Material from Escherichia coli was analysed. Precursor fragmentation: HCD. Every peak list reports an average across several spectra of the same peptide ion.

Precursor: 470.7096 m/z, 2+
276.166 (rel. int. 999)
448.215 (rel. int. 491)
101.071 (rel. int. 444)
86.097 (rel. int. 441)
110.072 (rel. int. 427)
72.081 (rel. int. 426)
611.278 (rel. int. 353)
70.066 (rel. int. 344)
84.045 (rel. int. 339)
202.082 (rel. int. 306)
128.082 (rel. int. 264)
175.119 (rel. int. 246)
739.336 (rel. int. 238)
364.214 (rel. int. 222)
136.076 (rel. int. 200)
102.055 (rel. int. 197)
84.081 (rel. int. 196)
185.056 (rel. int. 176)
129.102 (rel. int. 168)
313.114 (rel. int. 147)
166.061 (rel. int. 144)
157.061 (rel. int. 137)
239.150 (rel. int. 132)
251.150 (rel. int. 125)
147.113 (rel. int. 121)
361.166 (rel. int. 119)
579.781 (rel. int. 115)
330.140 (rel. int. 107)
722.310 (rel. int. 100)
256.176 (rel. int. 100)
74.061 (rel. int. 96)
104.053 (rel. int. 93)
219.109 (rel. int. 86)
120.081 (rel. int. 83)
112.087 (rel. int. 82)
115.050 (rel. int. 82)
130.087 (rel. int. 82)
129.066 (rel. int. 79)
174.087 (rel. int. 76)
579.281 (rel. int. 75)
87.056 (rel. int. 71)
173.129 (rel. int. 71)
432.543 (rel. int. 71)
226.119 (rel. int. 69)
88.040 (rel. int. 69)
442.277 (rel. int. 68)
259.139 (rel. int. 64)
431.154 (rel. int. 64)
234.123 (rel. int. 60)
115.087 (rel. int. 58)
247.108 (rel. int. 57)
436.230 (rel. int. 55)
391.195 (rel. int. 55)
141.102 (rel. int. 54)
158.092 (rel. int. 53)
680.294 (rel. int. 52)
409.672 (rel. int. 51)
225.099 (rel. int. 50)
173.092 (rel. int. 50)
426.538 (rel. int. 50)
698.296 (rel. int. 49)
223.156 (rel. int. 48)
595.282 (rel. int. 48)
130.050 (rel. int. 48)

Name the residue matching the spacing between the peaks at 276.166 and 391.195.
The residue matching the gap of 115.029 is aspartate (D), residue mass 115.027.

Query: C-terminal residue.
Arginine, written R.

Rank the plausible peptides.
{"SNQF(+15.99)GDTR": 0.99}

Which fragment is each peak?
* 74.061 = imm(T)
* 84.045 = imm(Q-NH3)
* 87.056 = imm(N)
* 88.040 = imm(D)
* 101.071 = imm(Q)
* 112.087 = imm(R-NH3)
* 120.081 = imm(F)
* 158.092 = y1-NH3
* 174.087 = a2
* 175.119 = y1
* 185.056 = b2-NH3
* 202.082 = b2
* 259.139 = y2-NH3
* 276.166 = y2
* 313.114 = b3-NH3
* 330.140 = b3
* 361.166 = y6-H2O(2+)
* 391.195 = y3
* 448.215 = y4
* 611.278 = y5
* 722.310 = y6-NH3
* 739.336 = y6

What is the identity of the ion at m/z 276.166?
The peak at m/z 276.166 is y2: the last 2 residues (TR), charge 1+.

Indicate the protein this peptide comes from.
Protein ElaB (elaB, P0AEH5), residues 2 to 9.

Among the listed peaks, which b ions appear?
b2 and b3.

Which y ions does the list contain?
y1, y2, y3, y4, y5 and y6.